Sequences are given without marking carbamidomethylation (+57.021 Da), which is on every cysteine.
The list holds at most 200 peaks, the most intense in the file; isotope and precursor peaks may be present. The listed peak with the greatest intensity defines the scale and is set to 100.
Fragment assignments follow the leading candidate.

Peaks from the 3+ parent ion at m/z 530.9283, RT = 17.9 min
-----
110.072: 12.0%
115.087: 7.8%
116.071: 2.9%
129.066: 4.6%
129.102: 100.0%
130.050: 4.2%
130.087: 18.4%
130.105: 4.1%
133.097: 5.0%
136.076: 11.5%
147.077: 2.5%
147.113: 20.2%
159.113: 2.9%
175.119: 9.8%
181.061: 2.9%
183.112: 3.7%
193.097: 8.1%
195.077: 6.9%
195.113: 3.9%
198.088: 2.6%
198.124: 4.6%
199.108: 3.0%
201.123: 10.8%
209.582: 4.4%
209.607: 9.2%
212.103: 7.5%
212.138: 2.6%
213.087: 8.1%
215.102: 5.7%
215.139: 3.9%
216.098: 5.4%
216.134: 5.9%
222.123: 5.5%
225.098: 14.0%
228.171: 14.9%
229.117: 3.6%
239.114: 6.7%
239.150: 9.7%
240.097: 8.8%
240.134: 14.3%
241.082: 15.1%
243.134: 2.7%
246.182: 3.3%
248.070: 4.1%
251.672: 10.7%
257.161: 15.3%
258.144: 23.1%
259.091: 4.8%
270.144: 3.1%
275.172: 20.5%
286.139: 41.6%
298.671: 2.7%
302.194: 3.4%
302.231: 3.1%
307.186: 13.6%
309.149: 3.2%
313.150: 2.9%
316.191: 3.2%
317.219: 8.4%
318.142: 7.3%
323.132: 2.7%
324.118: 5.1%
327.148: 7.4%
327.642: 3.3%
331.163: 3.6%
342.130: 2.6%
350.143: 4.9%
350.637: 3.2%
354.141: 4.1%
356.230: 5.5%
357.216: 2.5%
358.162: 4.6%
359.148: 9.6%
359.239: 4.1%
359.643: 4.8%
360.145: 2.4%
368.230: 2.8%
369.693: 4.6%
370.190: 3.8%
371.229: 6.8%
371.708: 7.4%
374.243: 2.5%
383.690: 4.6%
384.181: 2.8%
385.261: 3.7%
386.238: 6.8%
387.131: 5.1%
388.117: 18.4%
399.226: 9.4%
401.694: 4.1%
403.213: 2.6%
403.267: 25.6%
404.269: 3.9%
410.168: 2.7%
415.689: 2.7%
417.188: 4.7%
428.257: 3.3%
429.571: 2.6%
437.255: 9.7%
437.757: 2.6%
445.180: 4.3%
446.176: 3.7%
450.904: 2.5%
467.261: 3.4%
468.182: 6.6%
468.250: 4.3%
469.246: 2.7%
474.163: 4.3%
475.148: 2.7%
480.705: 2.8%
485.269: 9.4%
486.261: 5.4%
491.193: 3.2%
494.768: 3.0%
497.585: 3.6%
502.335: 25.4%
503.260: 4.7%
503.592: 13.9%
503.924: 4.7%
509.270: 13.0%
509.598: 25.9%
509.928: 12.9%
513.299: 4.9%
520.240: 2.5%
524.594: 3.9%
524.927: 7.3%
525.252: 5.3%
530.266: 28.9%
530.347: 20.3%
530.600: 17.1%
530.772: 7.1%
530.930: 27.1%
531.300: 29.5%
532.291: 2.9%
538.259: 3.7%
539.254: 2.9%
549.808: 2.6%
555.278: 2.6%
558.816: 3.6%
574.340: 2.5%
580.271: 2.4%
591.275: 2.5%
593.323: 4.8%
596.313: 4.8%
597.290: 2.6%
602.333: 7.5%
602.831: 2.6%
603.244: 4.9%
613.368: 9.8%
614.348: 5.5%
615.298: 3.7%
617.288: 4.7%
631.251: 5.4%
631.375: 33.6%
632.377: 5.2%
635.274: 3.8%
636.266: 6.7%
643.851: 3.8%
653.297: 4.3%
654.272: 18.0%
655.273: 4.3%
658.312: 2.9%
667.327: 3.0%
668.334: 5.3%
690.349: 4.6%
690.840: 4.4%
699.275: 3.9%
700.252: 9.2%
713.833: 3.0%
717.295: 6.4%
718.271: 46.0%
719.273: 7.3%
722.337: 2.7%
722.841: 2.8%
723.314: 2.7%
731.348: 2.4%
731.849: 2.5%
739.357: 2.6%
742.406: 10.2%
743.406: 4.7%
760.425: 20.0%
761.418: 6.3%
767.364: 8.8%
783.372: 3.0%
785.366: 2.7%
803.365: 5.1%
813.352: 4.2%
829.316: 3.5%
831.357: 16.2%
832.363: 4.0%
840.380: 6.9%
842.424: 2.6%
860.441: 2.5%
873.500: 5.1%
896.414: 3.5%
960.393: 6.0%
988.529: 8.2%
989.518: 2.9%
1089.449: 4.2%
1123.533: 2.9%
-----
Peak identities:
129.10,y1-H2O
130.09,y1-NH3
130.11,y1-H2O iso1
147.11,y1
198.12,SK-H2O internal
201.12,DL-CO internal
213.09,a2
215.14,LE-CO internal
216.13,SK internal
228.17,VK internal
229.12,DL internal
241.08,b2
243.13,LE internal
251.67,y4++
257.16,y2-H2O
258.14,y2-NH3
259.09,EE internal
275.17,y2
307.19,y5-H2O++
313.15,SKD-H2O internal
316.19,y5++
324.12,b3-CH4SO
331.16,SKD internal
350.64,b6-H2O++
356.23,VKQ internal
357.22,KDL internal
358.16,DLE internal
359.64,b6++
360.15,b6++ iso1
371.71,y6-H2O++
386.24,y3-NH3
388.12,b3
403.27,y3
404.27,y3 iso1
437.26,y7++
437.76,y7++ iso1
450.90,y11+++
475.15,b4
480.71,b8++
485.27,EVKQ internal
486.26,y8-NH3++
494.77,y8++
502.34,y4
509.60,prec-CH4SO+++
509.93,prec-CH4SO+++ iso1
524.93,prec-H2O+++
525.25,prec-NH3+++
530.93,prec+++
549.81,y9-H2O++
558.82,y9++
593.32,y10-H2O++
602.33,y10++
602.83,y10++ iso1
603.24,b5
613.37,y5-H2O
614.35,y5-NH3
631.38,y5
632.38,y5 iso1
654.27,b6-CH4SO
655.27,b6-CH4SO iso1
713.83,b12-H2O++
718.27,b6
719.27,b6 iso1
722.84,b12++
742.41,y6-H2O
743.41,y6-H2O iso1
760.43,y6
803.37,a7
813.35,b7-H2O
831.36,b7
832.36,b7 iso1
873.50,y7
960.39,b8
988.53,y8
1089.45,b9
Leading candidate: (pyro)-QEM(ox)SKDLEEVKQK
Confidence: 99%
Modifications: cyclisation to pyroglutamate on the N-terminus and oxidation on M3; Precursor error: +1.5 ppm; Cleavages seen: 11 of 12; Measured neutral mass: 1589.763 Da

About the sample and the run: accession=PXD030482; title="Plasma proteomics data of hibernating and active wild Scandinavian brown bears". Sample from Ursus arctos arctos. Experimental condition: material: blood plasma (EDTA); extract: 50K MWCO filter permeate. The peptides come from proteins digested with trypsin. MS instrument: Q Exactive HF | fragmentation: HCD.